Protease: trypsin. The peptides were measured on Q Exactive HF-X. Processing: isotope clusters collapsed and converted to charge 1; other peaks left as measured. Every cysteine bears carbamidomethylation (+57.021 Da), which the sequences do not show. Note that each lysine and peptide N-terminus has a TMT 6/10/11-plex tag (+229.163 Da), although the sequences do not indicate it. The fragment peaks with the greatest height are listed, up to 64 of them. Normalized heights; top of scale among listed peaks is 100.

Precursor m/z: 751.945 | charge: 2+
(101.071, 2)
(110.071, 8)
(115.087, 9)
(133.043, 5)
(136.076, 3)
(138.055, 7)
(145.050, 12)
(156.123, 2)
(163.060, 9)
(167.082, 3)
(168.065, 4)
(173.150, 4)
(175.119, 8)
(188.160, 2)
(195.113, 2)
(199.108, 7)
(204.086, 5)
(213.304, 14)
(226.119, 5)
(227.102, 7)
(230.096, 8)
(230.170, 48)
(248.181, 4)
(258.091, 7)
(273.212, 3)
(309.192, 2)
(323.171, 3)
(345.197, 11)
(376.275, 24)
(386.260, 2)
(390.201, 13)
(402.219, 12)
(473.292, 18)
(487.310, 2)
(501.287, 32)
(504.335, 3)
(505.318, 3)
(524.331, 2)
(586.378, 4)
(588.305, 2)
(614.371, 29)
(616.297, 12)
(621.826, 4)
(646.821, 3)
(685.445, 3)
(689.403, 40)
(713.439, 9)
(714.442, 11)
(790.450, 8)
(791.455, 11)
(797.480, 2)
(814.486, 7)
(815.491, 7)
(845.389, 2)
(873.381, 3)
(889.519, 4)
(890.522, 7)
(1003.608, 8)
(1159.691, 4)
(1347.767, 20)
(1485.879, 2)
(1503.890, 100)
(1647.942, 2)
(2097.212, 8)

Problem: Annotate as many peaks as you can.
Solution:
230.170  tag ion
345.197  b1+
376.275  y1+
402.219  b2+
473.292  a3+
487.310  y2-H2O+
501.287  b3+
505.318  y2+
586.378  a4+
614.371  b4+
685.445  a5+
689.403  y4+
713.439  b5+
790.450  y5+
814.486  b6+
889.519  y6+

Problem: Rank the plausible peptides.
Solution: DGVIVTPSEK, probability 99%

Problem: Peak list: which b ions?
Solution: b1, b2, b3, b4, b5 and b6.

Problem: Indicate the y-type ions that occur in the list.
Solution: y1, y2, y4, y5 and y6.

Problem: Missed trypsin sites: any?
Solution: No.